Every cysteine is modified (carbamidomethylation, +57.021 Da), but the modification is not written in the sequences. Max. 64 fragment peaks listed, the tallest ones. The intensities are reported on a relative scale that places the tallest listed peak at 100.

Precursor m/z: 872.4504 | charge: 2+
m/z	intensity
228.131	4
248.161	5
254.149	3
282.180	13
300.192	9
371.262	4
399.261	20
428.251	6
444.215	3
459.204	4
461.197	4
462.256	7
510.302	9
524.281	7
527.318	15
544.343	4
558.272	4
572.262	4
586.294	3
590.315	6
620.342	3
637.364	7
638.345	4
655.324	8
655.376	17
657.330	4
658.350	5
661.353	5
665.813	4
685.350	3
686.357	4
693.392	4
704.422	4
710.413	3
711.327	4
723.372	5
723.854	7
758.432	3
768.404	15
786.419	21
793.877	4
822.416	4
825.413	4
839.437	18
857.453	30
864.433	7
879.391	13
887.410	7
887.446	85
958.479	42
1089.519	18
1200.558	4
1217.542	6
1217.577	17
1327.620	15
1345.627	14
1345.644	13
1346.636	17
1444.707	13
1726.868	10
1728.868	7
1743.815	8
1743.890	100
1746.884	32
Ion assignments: 248.161 y2, 462.256 y4, 590.315 y5, 661.353 y6, 887.446 y8, 958.479 y9, 1089.519 y10, 1217.577 y11, 1345.644 y12, 1444.707 y13, 300.192 b3, 399.261 b4, 527.318 b5, 655.376 b6, 786.419 b7, 857.453 b8, 1200.558 y11-NH3, 1327.620 y12-H2O, 282.180 b3-H2O, 637.364 b6-H2O, 638.345 b6-NH3, 768.404 b7-H2O, 839.437 b8-H2O, 371.262 a4, 1743.890 precursor, 459.204 int. QQMA, 1346.636 y12 13C
First choice: LSVVQQMAPEAQDVTK
Probability correct: 99%
Elemental formula: C74H126N20O26S
Matched intensity: 70%
Bonds covered: 10 of 15
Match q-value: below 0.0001
Taxon: Caulobacter vibrioides
Precursor neutral mass: 1742.886 Da
Order not fixed by the main ion series: L1-V3, P9-E10, D13-V14, T15-K16

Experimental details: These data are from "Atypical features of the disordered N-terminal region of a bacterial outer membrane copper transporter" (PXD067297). The specimen is from Caulobacter vibrioides NA1000. Conditions of this sample: strain: NA1000; medium: PYE. Proteins were cut into peptides with trypsin. The data come from timsTOF Pro.